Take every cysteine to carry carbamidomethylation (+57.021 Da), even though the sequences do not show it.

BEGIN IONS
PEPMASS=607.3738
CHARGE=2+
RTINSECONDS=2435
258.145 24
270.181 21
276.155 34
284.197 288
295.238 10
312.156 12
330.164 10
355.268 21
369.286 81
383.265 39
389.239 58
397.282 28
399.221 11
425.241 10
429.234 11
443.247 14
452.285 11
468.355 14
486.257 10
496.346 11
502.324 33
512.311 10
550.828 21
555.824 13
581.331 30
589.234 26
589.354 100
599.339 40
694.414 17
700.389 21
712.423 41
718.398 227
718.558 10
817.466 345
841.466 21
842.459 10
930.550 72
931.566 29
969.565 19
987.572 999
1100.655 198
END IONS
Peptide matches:
#1 ILGLVESLLEK: high, 99%
Mods: none | Formula: C56H100N12O17 | Monoisotopic mass: 1212.7329 Da | Mass error: +0.1 ppm | Explained intensity: 92% | Cleavages seen: 9 of 10 | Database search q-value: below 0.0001 | Observed mass: 1212.733 Da | Stretches of unproven order: E10-K11
Matched peaks: y2 (276.16), y3 (389.24), y4 (502.32), y5 (589.35), y6 (718.40), y7 (817.47), y8 (930.55), y9 (987.57), y10 (1100.66), y10(2+) (550.83), b3 (284.20), b4 (397.28), b5 (496.35), b7 (712.42), y2-H2O (258.15), y6-H2O (700.39), y9-H2O (969.57), b7-H2O (694.41), a4 (369.29), a5 (468.36), internal GLV (270.18), internal ESL-H2O (312.16), internal ESL (330.16), internal LGLV (383.27), internal GLVE (399.22), internal LVES (429.23), internal ESLL (443.25)

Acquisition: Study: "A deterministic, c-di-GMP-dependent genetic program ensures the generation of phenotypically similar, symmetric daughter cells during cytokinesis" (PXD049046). The biological material was derived from Myxococcus xanthus. The proteins had been digested by trypsin. Which instrument and fragmentation? Orbitrap Exploris 480 and HCD.